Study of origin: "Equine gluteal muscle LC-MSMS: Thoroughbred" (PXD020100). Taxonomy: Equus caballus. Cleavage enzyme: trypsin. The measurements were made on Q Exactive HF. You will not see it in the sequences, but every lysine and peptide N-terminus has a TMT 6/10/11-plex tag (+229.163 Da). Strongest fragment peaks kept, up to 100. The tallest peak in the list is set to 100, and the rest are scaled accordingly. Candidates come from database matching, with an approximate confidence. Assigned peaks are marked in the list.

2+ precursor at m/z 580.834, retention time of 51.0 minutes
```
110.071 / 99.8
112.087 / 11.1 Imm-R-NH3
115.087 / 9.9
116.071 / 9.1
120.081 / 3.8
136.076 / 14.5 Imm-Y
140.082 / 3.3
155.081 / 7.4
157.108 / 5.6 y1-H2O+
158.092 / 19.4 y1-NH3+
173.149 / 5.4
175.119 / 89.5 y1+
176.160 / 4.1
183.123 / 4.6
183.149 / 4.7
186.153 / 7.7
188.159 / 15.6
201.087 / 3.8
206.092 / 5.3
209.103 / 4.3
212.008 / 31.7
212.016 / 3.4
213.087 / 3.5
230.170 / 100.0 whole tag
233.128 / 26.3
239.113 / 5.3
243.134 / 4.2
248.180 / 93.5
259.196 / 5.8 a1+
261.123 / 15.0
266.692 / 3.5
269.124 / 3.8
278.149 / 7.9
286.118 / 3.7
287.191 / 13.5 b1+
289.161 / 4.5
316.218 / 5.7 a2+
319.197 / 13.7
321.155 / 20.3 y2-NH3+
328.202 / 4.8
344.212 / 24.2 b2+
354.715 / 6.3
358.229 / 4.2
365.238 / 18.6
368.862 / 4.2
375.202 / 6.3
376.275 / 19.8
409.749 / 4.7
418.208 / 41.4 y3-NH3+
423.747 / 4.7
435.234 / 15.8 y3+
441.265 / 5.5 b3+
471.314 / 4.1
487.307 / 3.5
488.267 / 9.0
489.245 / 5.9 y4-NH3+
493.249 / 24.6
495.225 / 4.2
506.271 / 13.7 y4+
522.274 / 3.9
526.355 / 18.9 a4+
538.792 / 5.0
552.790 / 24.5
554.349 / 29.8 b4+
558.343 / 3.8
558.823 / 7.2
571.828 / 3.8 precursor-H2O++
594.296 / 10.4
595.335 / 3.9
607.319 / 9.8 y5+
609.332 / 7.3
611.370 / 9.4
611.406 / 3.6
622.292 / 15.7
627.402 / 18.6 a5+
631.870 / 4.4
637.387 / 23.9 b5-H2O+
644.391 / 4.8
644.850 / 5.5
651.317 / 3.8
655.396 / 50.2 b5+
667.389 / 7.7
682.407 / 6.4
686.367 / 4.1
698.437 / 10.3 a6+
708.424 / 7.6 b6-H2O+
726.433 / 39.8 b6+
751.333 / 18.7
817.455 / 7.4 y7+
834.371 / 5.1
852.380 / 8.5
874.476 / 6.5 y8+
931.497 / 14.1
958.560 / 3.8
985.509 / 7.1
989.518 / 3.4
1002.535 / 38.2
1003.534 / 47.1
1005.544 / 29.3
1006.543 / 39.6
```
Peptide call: GGPLTAPYR, probability 0.99
Modifications: only the fixed ones
Molecular formula: C50[13C]4H86N13[15N]O14
Theoretical neutral mass: 1159.6552 Da
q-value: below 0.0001
Measured neutral mass: 1159.653 Da
Stretches of unproven order: P7-Y8